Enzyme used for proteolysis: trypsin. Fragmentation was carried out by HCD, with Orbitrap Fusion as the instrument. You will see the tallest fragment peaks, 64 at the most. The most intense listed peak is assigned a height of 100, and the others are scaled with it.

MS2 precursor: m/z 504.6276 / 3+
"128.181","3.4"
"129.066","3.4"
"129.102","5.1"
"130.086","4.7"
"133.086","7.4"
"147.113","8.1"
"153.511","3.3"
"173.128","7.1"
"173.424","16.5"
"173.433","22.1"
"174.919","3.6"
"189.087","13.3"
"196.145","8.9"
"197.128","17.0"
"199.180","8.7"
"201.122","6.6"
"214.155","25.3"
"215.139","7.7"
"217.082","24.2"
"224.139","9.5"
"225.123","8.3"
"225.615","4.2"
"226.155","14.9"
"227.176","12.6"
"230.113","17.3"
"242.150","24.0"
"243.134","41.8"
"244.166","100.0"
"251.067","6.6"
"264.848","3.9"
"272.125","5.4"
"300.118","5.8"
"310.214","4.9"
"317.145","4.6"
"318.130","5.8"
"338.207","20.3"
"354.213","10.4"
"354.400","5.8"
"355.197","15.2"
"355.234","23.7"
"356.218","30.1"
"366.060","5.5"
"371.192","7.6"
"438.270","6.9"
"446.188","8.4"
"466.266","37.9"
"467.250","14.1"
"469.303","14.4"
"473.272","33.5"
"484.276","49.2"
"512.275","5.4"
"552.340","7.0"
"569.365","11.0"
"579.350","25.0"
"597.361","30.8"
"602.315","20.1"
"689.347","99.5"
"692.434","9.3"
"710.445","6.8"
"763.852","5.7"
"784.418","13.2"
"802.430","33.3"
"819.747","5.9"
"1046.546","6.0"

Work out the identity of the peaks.
y(1) = 147.11, y(2) = 244.17, y(4) = 473.27, y(5) = 602.32, y(6) = 689.35, y(7) = 802.43, b(2) = 242.15, b(3) = 355.23, b(4) = 484.28, b(5) = 597.36, b(6) = 710.45, y(1)-H2O = 129.10, y(1)-NH3 = 130.09, y(2)-H2O = 226.16, y(3)-H2O = 354.21, y(3)-NH3 = 355.20, y(7)-H2O = 784.42, b(2)-H2O = 224.14, b(2)-NH3 = 225.12, b(3)-NH3 = 338.21, b(4)-H2O = 466.27, b(4)-NH3 = 467.25, b(5)-H2O = 579.35, b(6)-H2O = 692.43, a(2) = 214.16, a(5) = 569.37, int. LS-CO = 173.13, int. SE-CO = 189.09, int. IL-CO = 199.18, int. LS = 201.12, int. LE-CO = 215.14, int. SE = 217.08, int. IL = 227.18, int. TQ = 230.11, int. LE = 243.13, int. SET-H2O = 300.12, int. SET = 318.13, int. ILE = 356.22, int. SETQ = 446.19, int. ILEL = 469.30

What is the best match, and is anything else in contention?
* QILELLLSETQPK - 99%

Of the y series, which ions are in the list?
y1, y2, y4, y5, y6 and y7.

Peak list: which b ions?
b2, b3, b4, b5 and b6.